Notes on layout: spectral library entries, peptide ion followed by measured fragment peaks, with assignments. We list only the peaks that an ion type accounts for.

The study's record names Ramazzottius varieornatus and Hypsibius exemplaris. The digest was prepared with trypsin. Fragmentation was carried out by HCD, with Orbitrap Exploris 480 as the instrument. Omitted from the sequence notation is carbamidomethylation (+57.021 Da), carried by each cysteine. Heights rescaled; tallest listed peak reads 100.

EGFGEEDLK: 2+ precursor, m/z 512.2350
120.08	100	immonium F
129.10	11	y1-H2O
130.09	8	y1-NH3
147.11	16	y1
159.08	5	a2
169.06	13	b2-H2O
177.10	8	internal-GF-CO
187.07	18	b2
205.10	5	internal-GF
245.08	3	internal-ED
260.20	23	y2
316.13	10	b3-H2O
334.14	3	b3
373.15	4	b4-H2O
375.23	5	y3
419.20	6	y7++
431.14	6	internal-GEED
486.26	5	y4-H2O
503.72	4	parent-NH3++
504.27	12	y4
615.30	4	y5-H2O
633.31	11	y5
672.32	6	y6-H2O
690.33	50	y6
837.40	5	y7
859.35	4	b8-H2O
894.43	5	y8
How sure: 0.99

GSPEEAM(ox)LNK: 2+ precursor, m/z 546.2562
117.07	7	a2
129.10	16	y1-H2O
130.09	3	y1-NH3
145.06	7	b2
147.11	7	y1
157.10	1	internal-SP-CO
185.09	1	internal-SP
199.11	16	internal-PE-CO
224.10	2	b3-H2O
227.10	19	internal-PE
244.13	3	y2-NH3
261.16	9	y2
348.12	2	internal-EAM(ox)
356.15	7	internal-PEE
374.24	3	y3
427.18	5	internal-PEEA
442.23	26	y8-CH4SO++
457.28	1	y4-CH4SO
465.22	7	y8-H2O++
474.23	100	y8++
477.16	1	internal-EEAM(ox)
517.75	1	y9++
521.27	3	y4
528.31	3	y5-CH4SO
537.25	4	parent-H2O++
574.22	5	internal-PEEAM(ox)
592.31	10	y5
657.35	8	y6-CH4SO
687.30	3	internal-PEEAM(ox)L
703.35	3	y6-H2O
704.33	1	y6-NH3
721.36	26	y6
786.40	10	y7-CH4SO
832.39	3	y7-H2O
850.40	27	y7
883.45	7	y8-CH4SO
947.45	15	y8
How sure: 0.99

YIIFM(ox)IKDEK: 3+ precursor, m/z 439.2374
147.11	19	y1
199.18	24	internal-II-CO
227.18	5	internal-II
233.16	32	internal-IF-CO
249.16	100	a2
258.15	31	y2-H2O
261.16	12	internal-IF
276.15	36	y2
295.11	6	internal-FM(ox)
358.20	8	y6-CH4SO++
390.21	5	y6++
391.18	13	y3
408.20	12	internal-IFM(ox)
431.74	13	y7-CH4SO++
463.73	29	y7++
488.28	7	y8-CH4SO++
488.78	7	y8-CH4SO++ isotope
504.25	6	internal-M(ox)IKD
519.28	9	y4
520.28	25	y8++
632.36	22	y5
715.40	23	y6-CH4SO
779.40	27	y6
862.46	30	y7-CH4SO
926.47	33	y7
How sure: 0.99

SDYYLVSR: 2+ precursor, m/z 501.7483
136.08	100	immonium Y
175.12	18	y1
203.07	13	b2
277.16	12	internal-YL
361.22	23	y3
366.13	12	b3
474.31	49	y4
637.36	51	y5
800.43	34	y6
How sure: 0.99